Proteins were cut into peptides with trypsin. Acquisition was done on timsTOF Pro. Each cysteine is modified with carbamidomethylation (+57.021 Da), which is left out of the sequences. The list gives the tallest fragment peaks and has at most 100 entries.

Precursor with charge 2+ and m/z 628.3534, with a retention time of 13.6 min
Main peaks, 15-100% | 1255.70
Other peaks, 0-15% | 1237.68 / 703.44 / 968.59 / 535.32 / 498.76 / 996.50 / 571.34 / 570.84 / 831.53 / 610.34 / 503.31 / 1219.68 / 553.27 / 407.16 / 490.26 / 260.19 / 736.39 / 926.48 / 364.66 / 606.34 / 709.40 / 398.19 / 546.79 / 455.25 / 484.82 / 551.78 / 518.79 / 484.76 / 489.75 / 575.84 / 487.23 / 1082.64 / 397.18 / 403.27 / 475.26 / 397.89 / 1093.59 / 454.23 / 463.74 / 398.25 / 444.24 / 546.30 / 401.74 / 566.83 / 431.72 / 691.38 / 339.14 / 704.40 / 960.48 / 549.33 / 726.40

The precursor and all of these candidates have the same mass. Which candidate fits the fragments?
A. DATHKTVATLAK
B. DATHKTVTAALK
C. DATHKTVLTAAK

Answer: B (DATHKTVTAALK).

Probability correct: 99%
Peak annotations:
y5 503.31
y7 703.44
y8 831.53
y9 968.59
y10++ 535.32
y11++ 570.84
b5 553.27
b10 996.50
b10++ 498.76
b4-H2O 407.16
b9-H2O++ 454.23
b10-H2O++ 489.75
b11-H2O++ 546.30
b11-NH3++ 546.79
p 1255.70